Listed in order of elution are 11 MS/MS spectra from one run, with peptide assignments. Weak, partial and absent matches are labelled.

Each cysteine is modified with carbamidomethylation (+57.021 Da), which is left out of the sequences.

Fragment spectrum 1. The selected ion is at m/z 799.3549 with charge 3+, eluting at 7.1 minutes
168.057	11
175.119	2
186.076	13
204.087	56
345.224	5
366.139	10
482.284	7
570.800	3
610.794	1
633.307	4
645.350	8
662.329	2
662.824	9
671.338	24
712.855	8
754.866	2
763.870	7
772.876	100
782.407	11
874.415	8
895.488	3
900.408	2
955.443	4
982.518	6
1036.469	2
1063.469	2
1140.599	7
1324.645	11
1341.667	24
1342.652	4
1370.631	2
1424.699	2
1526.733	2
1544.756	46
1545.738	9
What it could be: {"SN[Glycan:HexNAc2Hex4]GTSIHYHGLR": "90%"}
Mods: an N-glycan of composition HexNAc2Hex4 on N2
Formula: C97H154N22O48
Precursor mass error: +6.0 ppm
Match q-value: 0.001
Source protein: laccase (SMACR_08663, A0A8S8ZMV0)
Peak identities:
168.057	11	?
175.119	2	y(1)
186.076	13	oxonium HexNAc-H2O
204.087	56	oxonium HexNAc
345.224	5	y(3)
366.139	10	oxonium HexHexNAc
482.284	7	y(4)
570.800	3	y(10)^2
610.794	1	?
633.307	4	?
645.350	8	y(5)
662.329	2	?
662.824	9	?
671.338	24	Y0^2
712.855	8	?
754.866	2	?
763.870	7	?
772.876	100	Y1^2
782.407	11	y(6)
874.415	8	Y2^2
895.488	3	y(7)
900.408	2	?
955.443	4	Y3^2
982.518	6	y(8)
1036.469	2	b(10)-H2O
1063.469	2	?
1140.599	7	y(10)
1324.645	11	?
1341.667	24	Y0
1342.652	4	?
1370.631	2	?
1424.699	2	?
1526.733	2	?
1544.756	46	Y1
1545.738	9	?

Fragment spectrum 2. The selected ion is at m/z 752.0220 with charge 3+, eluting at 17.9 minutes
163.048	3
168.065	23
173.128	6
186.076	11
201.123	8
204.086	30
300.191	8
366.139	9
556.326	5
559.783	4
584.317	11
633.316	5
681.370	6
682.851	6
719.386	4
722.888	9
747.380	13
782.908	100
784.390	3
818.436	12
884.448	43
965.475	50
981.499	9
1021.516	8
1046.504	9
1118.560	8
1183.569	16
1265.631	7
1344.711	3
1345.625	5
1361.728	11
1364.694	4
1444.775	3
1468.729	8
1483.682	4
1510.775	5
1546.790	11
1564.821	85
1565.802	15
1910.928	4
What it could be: {"SIVFHYPN[Glycan:HexNAc2Hex3]KTR": "90%"}
Mods: an N-glycan of composition HexNAc2Hex3 on N8
Formula: C97H152N20O41
Precursor mass error: +0.8 ppm
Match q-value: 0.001
Source protein: superoxide dismutase (SMACR_00396, A0A8S8ZVL3)
Peak identities:
163.048	3	?
168.065	23	oxonium HexNAc-2H2O
173.128	6	a(2)
186.076	11	oxonium HexNAc-H2O
201.123	8	b(2)
204.086	30	oxonium HexNAc
300.191	8	b(3)
366.139	9	oxonium HexHexNAc
556.326	5	a(5)
559.783	4	?
584.317	11	b(5)
633.316	5	?
681.370	6	Y0^2
682.851	6	?
719.386	4	a(6)
722.888	9	?
747.380	13	b(6)
782.908	100	Y1^2
784.390	3	?
818.436	12	?
884.448	43	Y2^2
965.475	50	Y3^2
981.499	9	?
1021.516	8	?
1046.504	9	Y4^2
1118.560	8	?
1183.569	16	?
1265.631	7	?
1344.711	3	?
1345.625	5	?
1361.728	11	Y0
1364.694	4	?
1444.775	3	?
1468.729	8	?
1483.682	4	?
1510.775	5	?
1546.790	11	?
1564.821	85	Y1
1565.802	15	?
1910.928	4	?

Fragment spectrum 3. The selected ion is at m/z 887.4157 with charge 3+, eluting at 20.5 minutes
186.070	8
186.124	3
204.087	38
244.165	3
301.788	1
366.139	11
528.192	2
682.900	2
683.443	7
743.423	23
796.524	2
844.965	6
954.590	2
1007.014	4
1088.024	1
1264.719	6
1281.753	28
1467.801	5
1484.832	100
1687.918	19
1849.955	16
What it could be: {"NVN[Glycan:HexNAc2Hex6]GTLPLTKPK": "90%"}
Mods: an N-glycan of composition HexNAc2Hex6 on N3
Formula: C109H186N18O57
Precursor mass error: +1.6 ppm
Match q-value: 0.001
Source protein: beta-glucosidase (SMACR_03290, A0A8S9A298)
Peak identities:
186.070	8	?
186.124	3	a(2)
204.087	38	oxonium HexNAc
244.165	3	y(2)
301.788	1	?
366.139	11	oxonium HexHexNAc
528.192	2	oxonium Hex2HexNAc
682.900	2	?
683.443	7	y(6)
743.423	23	?
796.524	2	y(7)
844.965	6	?
954.590	2	y(9)
1007.014	4	?
1088.024	1	?
1264.719	6	?
1281.753	28	Y0
1467.801	5	?
1484.832	100	Y1
1687.918	19	Y2
1849.955	16	Y3

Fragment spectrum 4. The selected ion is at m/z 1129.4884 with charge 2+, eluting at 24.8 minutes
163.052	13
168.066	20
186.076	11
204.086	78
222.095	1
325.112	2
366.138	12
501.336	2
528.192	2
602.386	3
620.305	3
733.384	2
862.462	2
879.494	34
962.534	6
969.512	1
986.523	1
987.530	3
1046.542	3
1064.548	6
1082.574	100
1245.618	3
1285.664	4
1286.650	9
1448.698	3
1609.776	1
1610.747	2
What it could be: {"N[Glycan:HexNAc2Hex6]YTQLLK": "90%"}
Mods: an N-glycan of composition HexNAc2Hex6 on N1
Formula: C92H152N12O52
Precursor mass error: +0.2 ppm
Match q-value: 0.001
Source protein: SSD domain-containing protein (SMACR_00676, A0A8S8ZV52)
Peak identities:
163.052	13	?
168.066	20	oxonium HexNAc-2H2O
186.076	11	oxonium HexNAc-H2O
204.086	78	oxonium HexNAc
222.095	1	?
325.112	2	?
366.138	12	oxonium HexHexNAc
501.336	2	y(4)
528.192	2	oxonium Hex2HexNAc
602.386	3	y(5)
620.305	3	b(5)
733.384	2	b(6)
862.462	2	?
879.494	34	Y0
962.534	6	?
969.512	1	?
986.523	1	?
987.530	3	?
1046.542	3	?
1064.548	6	?
1082.574	100	Y1
1245.618	3	?
1285.664	4	Y2
1286.650	9	?
1448.698	3	?
1609.776	1	Y4
1610.747	2	?

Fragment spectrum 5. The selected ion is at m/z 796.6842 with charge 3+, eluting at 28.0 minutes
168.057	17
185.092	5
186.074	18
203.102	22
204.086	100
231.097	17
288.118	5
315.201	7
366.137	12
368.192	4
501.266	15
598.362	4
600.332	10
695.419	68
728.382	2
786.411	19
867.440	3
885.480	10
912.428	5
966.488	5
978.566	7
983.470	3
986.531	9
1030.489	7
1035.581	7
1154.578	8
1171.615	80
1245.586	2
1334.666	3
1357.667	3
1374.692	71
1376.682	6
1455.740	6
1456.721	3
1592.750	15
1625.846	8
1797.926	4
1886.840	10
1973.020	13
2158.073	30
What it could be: {"N[Glycan:HexNAc2Hex5]ATVWVGEPAK": "90%"}
Mods: an N-glycan of composition HexNAc2Hex5 on N1
Formula: C99H158N16O51
Precursor mass error: +1.9 ppm
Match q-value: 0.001
Source protein: Amidohydrolase-related domain-containing protein (SMACR_09539, A0A8S9A0V4)
Peak identities:
168.057	17	?
185.092	5	?
186.074	18	oxonium HexNAc-H2O
203.102	22	?
204.086	100	oxonium HexNAc
231.097	17	?
288.118	5	?
315.201	7	y(3)
366.137	12	oxonium HexHexNAc
368.192	4	b(4)-H2O
501.266	15	y(5)
598.362	4	?
600.332	10	y(6)
695.419	68	?
728.382	2	?
786.411	19	y(7)
867.440	3	?
885.480	10	y(8)
912.428	5	?
966.488	5	?
978.566	7	?
983.470	3	?
986.531	9	y(9)
1030.489	7	?
1035.581	7	?
1154.578	8	?
1171.615	80	Y0
1245.586	2	?
1334.666	3	?
1357.667	3	?
1374.692	71	Y1
1376.682	6	?
1455.740	6	?
1456.721	3	?
1592.750	15	?
1625.846	8	?
1797.926	4	?
1886.840	10	?
1973.020	13	?
2158.073	30	?

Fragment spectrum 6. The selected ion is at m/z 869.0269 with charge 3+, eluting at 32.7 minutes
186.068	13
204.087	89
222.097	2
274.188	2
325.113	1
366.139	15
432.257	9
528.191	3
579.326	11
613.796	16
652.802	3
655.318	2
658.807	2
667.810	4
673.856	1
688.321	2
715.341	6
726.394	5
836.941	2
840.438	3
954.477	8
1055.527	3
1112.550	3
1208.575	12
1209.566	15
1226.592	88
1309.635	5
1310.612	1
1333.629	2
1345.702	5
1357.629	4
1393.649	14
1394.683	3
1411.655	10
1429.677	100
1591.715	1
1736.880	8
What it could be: {"N[Glycan:HexNAc2Hex6]GTNNFFGTVR": "90%"}
Mods: an N-glycan of composition HexNAc2Hex6 on N1
Formula: C105H165N19O57
Precursor mass error: -0.3 ppm
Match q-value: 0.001
Source protein: Uncharacterized protein (SMACR_00311, A0A8S9A492)
Peak identities:
186.068	13	?
204.087	89	oxonium HexNAc
222.097	2	?
274.188	2	y(2)
325.113	1	?
366.139	15	oxonium HexHexNAc
432.257	9	y(4)
528.191	3	oxonium Hex2HexNAc
579.326	11	y(5)
613.796	16	Y0^2
652.802	3	?
655.318	2	?
658.807	2	?
667.810	4	?
673.856	1	?
688.321	2	?
715.341	6	Y1^2
726.394	5	y(6)
836.941	2	?
840.438	3	y(7)
954.477	8	y(8)
1055.527	3	y(9)
1112.550	3	y(10)
1208.575	12	?
1209.566	15	?
1226.592	88	Y0
1309.635	5	?
1310.612	1	?
1333.629	2	?
1345.702	5	?
1357.629	4	?
1393.649	14	?
1394.683	3	?
1411.655	10	?
1429.677	100	Y1
1591.715	1	?
1736.880	8	?

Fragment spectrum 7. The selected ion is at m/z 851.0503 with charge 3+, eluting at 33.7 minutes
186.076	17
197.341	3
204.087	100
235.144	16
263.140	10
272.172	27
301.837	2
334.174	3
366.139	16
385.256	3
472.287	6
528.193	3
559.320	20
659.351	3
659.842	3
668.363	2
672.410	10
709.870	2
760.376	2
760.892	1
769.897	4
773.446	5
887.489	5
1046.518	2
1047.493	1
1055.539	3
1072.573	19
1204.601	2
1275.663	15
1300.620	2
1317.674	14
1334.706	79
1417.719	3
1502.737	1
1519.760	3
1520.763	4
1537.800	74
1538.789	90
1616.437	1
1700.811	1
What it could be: {"YVAN[Glycan:HexNAc2Hex5]NTLSSIPR": "90%"}
Mods: an N-glycan of composition HexNAc2Hex5 on N4
Formula: C104H171N19O54
Precursor mass error: +2.8 ppm
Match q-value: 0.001
Source protein: laccase (SMACR_08663, A0A8S8ZMV0)
Peak identities:
186.076	17	oxonium HexNAc-H2O
197.341	3	?
204.087	100	oxonium HexNAc
235.144	16	a(2)
263.140	10	b(2)
272.172	27	y(2)
301.837	2	?
334.174	3	b(3)
366.139	16	oxonium HexHexNAc
385.256	3	y(3)
472.287	6	y(4)
528.193	3	oxonium Hex2HexNAc
559.320	20	y(5)
659.351	3	?
659.842	3	?
668.363	2	?
672.410	10	y(6)
709.870	2	?
760.376	2	?
760.892	1	?
769.897	4	?
773.446	5	y(7)
887.489	5	y(8)
1046.518	2	b(10)-NH3
1047.493	1	?
1055.539	3	y(10)-NH3
1072.573	19	y(10)
1204.601	2	?
1275.663	15	?
1300.620	2	?
1317.674	14	?
1334.706	79	Y0
1417.719	3	?
1502.737	1	?
1519.760	3	?
1520.763	4	?
1537.800	74	Y1
1538.789	90	?
1616.437	1	?
1700.811	1	?

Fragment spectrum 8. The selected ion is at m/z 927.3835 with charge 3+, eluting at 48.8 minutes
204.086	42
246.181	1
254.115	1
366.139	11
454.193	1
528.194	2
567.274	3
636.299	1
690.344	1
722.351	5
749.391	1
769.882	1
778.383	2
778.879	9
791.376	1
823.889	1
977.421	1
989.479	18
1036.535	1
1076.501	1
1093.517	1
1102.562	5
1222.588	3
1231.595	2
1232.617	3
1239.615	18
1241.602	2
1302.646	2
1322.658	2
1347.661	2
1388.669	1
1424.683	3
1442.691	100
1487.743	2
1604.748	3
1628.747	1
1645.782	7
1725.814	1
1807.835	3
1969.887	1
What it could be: {"WGYSN[Glycan:HexNAc2Hex7]WTVVK": "90%"}
Mods: an N-glycan of composition HexNAc2Hex7 on N5
Formula: C118H178N16O60
Precursor mass error: -3.0 ppm
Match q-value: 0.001
Source protein: alpha-glucosidase (SMACR_05780, A0A8S8ZEP9)
Peak identities:
204.086	42	oxonium HexNAc
246.181	1	y(2)
254.115	1	?
366.139	11	oxonium HexHexNAc
454.193	1	?
528.194	2	oxonium Hex2HexNAc
567.274	3	?
636.299	1	?
690.344	1	?
722.351	5	?
749.391	1	?
769.882	1	?
778.383	2	?
778.879	9	?
791.376	1	?
823.889	1	?
977.421	1	b(8)-NH3
989.479	18	?
1036.535	1	?
1076.501	1	b(9)-NH3
1093.517	1	b(9)
1102.562	5	?
1222.588	3	?
1231.595	2	?
1232.617	3	?
1239.615	18	Y0
1241.602	2	?
1302.646	2	?
1322.658	2	?
1347.661	2	?
1388.669	1	?
1424.683	3	?
1442.691	100	Y1
1487.743	2	?
1604.748	3	?
1628.747	1	?
1645.782	7	Y2
1725.814	1	?
1807.835	3	Y3
1969.887	1	Y4

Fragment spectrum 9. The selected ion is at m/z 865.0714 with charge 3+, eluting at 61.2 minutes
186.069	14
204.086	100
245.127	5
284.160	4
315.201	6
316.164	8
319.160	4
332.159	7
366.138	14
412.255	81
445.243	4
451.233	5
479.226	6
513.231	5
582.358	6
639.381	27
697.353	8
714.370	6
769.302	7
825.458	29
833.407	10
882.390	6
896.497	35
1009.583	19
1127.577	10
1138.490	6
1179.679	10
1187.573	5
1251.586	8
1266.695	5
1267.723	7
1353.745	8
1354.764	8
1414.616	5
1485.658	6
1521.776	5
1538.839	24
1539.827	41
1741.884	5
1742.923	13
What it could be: {"N[Glycan:HexNAc2Hex4]ASSGLLAWGGLPPAK": "90%"}
Mods: an N-glycan of composition HexNAc2Hex4 on N1
Formula: C110H177N21O50
Precursor mass error: -1.1 ppm
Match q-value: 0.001
Source protein: Peptidase A1 domain-containing protein (SMACR_08716, A0A8S8ZJ21)
Peak identities:
186.069	14	?
204.086	100	oxonium HexNAc
245.127	5	a(3)
284.160	4	?
315.201	6	y(3)
316.164	8	?
319.160	4	?
332.159	7	?
366.138	14	oxonium HexHexNAc
412.255	81	y(4)
445.243	4	?
451.233	5	?
479.226	6	?
513.231	5	b(6)-NH3
582.358	6	y(6)
639.381	27	y(7)
697.353	8	b(8)-NH3
714.370	6	b(8)
769.302	7	?
825.458	29	y(8)
833.407	10	?
882.390	6	?
896.497	35	y(9)
1009.583	19	y(10)
1127.577	10	b(12)
1138.490	6	?
1179.679	10	y(12)
1187.573	5	?
1251.586	8	?
1266.695	5	?
1267.723	7	?
1353.745	8	y(14)
1354.764	8	?
1414.616	5	?
1485.658	6	?
1521.776	5	?
1538.839	24	Y0
1539.827	41	?
1741.884	5	Y1
1742.923	13	?

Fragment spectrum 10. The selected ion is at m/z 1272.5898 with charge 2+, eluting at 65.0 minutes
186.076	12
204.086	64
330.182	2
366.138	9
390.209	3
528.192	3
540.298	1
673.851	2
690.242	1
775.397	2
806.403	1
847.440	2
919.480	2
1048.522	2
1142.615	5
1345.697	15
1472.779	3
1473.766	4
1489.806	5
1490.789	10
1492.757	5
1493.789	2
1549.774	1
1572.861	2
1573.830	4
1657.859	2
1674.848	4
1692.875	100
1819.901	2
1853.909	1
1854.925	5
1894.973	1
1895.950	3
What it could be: none found

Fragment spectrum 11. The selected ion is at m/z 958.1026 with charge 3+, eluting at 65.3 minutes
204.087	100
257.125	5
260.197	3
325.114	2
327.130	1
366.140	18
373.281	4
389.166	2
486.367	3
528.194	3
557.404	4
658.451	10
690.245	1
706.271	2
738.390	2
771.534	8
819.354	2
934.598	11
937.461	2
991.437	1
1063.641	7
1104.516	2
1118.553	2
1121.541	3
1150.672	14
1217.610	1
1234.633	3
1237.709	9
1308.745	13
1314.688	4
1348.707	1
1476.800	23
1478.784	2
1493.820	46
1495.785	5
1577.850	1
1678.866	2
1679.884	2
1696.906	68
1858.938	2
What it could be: {"AN[Glycan:HexNAc2Hex6]ASSEYLTALLIK": "90%"}
Mods: an N-glycan of composition HexNAc2Hex6 on N2
Formula: C119H198N18O62
Precursor mass error: -1.2 ppm
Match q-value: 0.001
Source protein: Alkaline phosphatase (SMACR_01952, A0A8S8ZLL2)
Peak identities:
204.087	100	oxonium HexNAc
257.125	5	b(3)
260.197	3	y(2)
325.114	2	?
327.130	1	b(4)-NH3
366.140	18	oxonium HexHexNAc
373.281	4	y(3)
389.166	2	?
486.367	3	y(4)
528.194	3	oxonium Hex2HexNAc
557.404	4	y(5)
658.451	10	y(6)
690.245	1	?
706.271	2	b(7)-NH3
738.390	2	?
771.534	8	y(7)
819.354	2	b(8)-NH3
934.598	11	y(8)
937.461	2	?
991.437	1	b(10)-NH3
1063.641	7	y(9)
1104.516	2	b(11)-NH3
1118.553	2	?
1121.541	3	b(11)
1150.672	14	y(10)
1217.610	1	b(12)-NH3
1234.633	3	b(12)
1237.709	9	y(11)
1308.745	13	y(12)
1314.688	4	?
1348.707	1	?
1476.800	23	?
1478.784	2	?
1493.820	46	Y0
1495.785	5	?
1577.850	1	?
1678.866	2	?
1679.884	2	?
1696.906	68	Y1
1858.938	2	?

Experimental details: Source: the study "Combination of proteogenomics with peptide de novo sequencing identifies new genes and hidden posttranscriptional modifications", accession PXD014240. Species: Sordaria macrospora. Experimental condition: strain: R19027 (wild type); genotype: wild type; genome: PRJNA391581; material: mycelium; time: 7 days; medium: BMM liquid medium; method: trypsin digestion, pH 8. The peptides result from digestion with trypsin.